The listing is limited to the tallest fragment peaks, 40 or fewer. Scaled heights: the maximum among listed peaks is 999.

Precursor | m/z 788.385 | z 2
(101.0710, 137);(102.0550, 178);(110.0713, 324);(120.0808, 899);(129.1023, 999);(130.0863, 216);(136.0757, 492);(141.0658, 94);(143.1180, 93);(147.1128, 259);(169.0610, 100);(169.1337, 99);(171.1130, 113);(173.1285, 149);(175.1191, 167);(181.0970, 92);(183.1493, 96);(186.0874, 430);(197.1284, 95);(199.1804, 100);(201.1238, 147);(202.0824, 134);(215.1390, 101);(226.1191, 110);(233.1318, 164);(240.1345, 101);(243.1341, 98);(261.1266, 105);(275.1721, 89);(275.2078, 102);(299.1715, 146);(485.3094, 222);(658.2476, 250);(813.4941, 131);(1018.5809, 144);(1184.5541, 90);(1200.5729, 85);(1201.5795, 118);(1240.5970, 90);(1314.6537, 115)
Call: no reliable match

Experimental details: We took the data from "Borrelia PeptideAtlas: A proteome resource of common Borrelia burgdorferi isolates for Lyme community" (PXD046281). Sample origin: Borreliella burgdorferi.